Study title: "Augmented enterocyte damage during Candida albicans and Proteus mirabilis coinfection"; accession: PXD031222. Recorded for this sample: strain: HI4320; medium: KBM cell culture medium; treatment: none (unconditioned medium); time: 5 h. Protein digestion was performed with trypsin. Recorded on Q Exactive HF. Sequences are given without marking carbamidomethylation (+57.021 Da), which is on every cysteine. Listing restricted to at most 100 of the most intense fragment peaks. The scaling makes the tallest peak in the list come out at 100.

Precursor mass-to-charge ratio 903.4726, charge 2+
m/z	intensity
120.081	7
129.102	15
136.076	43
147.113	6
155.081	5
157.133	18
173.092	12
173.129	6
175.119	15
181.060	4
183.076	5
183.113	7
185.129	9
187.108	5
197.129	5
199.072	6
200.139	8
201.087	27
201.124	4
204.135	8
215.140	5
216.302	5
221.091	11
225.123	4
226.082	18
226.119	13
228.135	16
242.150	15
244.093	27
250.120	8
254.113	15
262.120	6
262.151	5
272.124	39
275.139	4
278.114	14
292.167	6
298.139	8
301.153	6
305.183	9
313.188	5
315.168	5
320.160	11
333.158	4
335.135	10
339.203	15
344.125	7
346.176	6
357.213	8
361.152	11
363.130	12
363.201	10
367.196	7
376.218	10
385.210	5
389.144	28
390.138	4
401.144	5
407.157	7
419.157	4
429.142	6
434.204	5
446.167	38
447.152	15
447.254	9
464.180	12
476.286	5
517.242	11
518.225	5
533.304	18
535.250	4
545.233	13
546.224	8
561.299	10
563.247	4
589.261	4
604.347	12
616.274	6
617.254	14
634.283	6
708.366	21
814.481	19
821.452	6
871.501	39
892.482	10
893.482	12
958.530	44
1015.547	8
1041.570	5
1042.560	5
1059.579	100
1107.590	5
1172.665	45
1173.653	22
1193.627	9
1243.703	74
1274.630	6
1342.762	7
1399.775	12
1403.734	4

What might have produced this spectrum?
ENYGVAITSGPLAGLTSR, 0.99

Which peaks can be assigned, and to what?
immonium Y = 136.076, int(GP) = 155.081, int(AI-CO) = 157.133, y1 = 175.119, int(AI) = 185.129, int(IT-H2O) = 197.129, int(IT) = 215.140, int(YG) = 221.091, b2-H2O = 226.082, int(GVA) = 228.135, int(LAG) = 242.150, b2 = 244.093, int(NY-CO) = 250.120, y2 = 262.151, int(NY) = 278.114, int(YGV) = 320.160, int(NYG) = 335.135, int(GPLA) = 339.203, y3-NH3 = 346.176, y3 = 363.201, b3-H2O = 389.144, b3 = 407.157, int(NYGV) = 434.204, b4-H2O = 446.167, b4-NH3 = 447.152, b4 = 464.180, y4 = 476.286, y5 = 533.304, a5 = 535.250, b5-H2O = 545.233, b5-NH3 = 546.224, b5 = 563.247, y6 = 604.347, b6-H2O = 616.274, b6-NH3 = 617.254, b6 = 634.283, y8 = 814.481, y9 = 871.501, y10 = 958.530, y11-H2O = 1041.570, y11-NH3 = 1042.560, y11 = 1059.579, y12 = 1172.665, y13 = 1243.703, y14 = 1342.762
Likely co-fragmented peptide: EAAIQVSNVAIFNAATGK (2+), giving y1 = 147.113, b2 = 201.087, y2 = 204.135, b3 = 272.124, y3 = 305.183, y4 = 376.218, b4 = 385.210, y5 = 447.254, y6 = 561.299, y7 = 708.366, y8 = 821.452